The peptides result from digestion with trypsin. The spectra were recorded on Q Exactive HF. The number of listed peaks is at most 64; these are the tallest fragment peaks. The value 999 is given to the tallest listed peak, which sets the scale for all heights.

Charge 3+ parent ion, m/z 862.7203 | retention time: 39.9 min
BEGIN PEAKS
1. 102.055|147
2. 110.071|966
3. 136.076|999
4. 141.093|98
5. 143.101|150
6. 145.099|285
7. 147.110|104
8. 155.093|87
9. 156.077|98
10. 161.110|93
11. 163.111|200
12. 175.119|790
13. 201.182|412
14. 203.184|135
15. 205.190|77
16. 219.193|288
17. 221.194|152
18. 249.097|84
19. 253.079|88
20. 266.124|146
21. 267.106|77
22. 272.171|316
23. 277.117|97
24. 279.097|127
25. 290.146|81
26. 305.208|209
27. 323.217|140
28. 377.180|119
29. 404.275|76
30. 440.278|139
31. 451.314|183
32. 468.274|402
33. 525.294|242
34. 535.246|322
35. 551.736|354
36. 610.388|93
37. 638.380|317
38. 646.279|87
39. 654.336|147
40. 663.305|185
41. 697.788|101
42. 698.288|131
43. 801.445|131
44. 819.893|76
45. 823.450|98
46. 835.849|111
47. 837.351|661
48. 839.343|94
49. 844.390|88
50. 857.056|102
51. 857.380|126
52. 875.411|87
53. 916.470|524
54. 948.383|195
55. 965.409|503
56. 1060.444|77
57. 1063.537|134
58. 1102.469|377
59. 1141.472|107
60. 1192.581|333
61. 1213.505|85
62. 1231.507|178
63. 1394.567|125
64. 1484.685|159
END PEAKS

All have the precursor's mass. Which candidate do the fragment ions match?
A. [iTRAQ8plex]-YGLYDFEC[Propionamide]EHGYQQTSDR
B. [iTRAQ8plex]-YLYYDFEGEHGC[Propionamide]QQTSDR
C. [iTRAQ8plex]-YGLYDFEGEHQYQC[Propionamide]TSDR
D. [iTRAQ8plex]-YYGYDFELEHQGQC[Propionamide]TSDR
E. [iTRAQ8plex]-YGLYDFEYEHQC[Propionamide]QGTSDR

Answer: E
Matched b and y ions: 13 for A, 9 for B, 13 for C, 11 for D and 22 for E.

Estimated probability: 0.90
Matched peaks:
* 175.119 = y1
* 290.146 = y2
* 377.180 = y3
* 535.246 = y5
* 663.305 = y6
* 837.351 = y7
* 965.409 = y8
* 1102.469 = y9
* 551.736 = y9^2+
* 1231.507 = y10
* 1394.567 = y11
* 697.788 = y11^2+
* 835.849 = y13^2+
* 468.274 = b1
* 525.294 = b2
* 638.380 = b3
* 801.445 = b4
* 916.470 = b5
* 1063.537 = b6
* 1192.581 = b7
* 1484.685 = b9
* 875.411 = b11^2+
* 646.279 = y6-NH3
* 948.383 = y8-NH3
* 1213.505 = y10-H2O
* 440.278 = a1
* 610.388 = a3
* 249.097 = int EH-H2O
* 266.124 = int HQ
* 267.106 = int EH
* 277.117 = int FE
* 279.097 = int YD
* 102.055 = imm E
* 110.071 = imm H
* 136.076 = imm Y
* 698.288 = y11^2+ isotope